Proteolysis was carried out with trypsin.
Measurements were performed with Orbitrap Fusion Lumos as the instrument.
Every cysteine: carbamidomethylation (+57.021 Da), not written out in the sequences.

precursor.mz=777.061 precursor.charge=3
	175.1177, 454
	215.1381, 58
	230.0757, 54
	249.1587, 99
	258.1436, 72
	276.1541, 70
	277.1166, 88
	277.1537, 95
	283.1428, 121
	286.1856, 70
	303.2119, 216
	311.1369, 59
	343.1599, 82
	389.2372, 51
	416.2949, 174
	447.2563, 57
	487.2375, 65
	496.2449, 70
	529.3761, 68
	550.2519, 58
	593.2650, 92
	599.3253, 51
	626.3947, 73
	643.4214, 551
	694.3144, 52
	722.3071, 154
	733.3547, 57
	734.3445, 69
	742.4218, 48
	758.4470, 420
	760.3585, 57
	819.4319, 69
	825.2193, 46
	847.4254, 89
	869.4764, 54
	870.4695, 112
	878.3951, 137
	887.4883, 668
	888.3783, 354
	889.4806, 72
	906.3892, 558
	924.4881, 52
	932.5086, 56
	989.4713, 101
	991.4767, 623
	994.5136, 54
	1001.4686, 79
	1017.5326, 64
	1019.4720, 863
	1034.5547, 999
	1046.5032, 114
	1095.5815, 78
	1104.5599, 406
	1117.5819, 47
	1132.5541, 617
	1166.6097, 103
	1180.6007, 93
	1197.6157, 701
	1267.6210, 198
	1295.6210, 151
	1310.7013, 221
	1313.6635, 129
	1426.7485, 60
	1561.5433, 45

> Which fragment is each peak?
1034.5547 is y_8, 1019.4720 is b_9, 1197.6157 is y_9, 887.4883 is y_7, 991.4767 is a_9, 1132.5541 is b_10, 906.3892 is b_8, 643.4214 is y_5, 175.1177 is y_1, 758.4470 is y_6, 1104.5599 is a_10, 888.3783 is b_8-H2O, 1310.7013 is y_10, 303.2119 is y_2, 1267.6210 is a_11, 416.2949 is y_3, 722.3071 is b_6, 1295.6210 is b_11, 878.3951 is a_8, 283.1428 is internal YF-CO, 870.4695 is y_7-NH3, 249.1587 is internal LY-CO, 277.1537 is internal LY, 1180.6007 is y_9-NH3, 593.2650 is b_5, 277.1166 is internal FE, 343.1599 is internal DNI, 1001.4686 is b_9-H2O, 626.3947 is y_5-NH3, 286.1856 is y_2-NH3, 529.3761 is y_4, 1017.5326 is y_8-NH3, 311.1369 is internal YF, 230.0757 is internal DN, 869.4764 is y_7-H2O, 694.3144 is a_6

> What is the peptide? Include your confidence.
GDTYREPSILYFEDNIIKR (prob. 99%)

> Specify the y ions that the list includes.
y1, y2, y3, y4, y5, y6, y7, y8, y9 and y10.

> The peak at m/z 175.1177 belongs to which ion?
That peak, m/z 175.1177, is y_1: the last residue (R), charge 1+.

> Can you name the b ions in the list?
b5, b6, b8, b9, b10 and b11.